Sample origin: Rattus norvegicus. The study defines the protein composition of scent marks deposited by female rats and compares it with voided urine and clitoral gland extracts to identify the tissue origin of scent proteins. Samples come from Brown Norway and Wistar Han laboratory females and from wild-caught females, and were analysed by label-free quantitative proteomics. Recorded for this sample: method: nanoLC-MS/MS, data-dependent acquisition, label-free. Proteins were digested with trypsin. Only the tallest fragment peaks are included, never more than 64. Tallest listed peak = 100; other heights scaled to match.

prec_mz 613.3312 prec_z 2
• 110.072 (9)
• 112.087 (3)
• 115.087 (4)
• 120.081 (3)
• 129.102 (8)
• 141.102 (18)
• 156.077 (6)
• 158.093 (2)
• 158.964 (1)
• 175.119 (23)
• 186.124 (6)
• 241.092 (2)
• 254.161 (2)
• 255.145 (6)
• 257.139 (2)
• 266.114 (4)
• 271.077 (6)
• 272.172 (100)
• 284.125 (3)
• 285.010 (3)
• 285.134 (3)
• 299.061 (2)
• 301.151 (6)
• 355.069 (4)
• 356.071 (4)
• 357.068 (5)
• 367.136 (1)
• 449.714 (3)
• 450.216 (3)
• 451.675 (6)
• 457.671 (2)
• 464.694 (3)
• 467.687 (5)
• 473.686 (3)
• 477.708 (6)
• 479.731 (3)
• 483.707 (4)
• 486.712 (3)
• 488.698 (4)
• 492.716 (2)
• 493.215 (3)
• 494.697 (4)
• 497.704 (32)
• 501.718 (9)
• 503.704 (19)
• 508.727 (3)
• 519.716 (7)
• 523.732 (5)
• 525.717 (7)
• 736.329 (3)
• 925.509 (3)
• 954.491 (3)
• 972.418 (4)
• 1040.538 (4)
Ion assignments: 112.087 (imm(R-17)), 158.093 (y1-17), 175.119 (y1), 186.124 (b1), 254.161 (y2-18), 255.145 (y2-17), 272.172 (y2), 284.125 (b2-17), 301.151 (b2), 925.509 (y8), 954.491 (b8), 1040.538 (y9)
Best match: [+57.0215]-KDLTLNPDPR
Match confidence: long shot, 30%
Close rivals: K[+57.0215]DLTLNPDPR, long shot, 10%
The fragments leave the site open.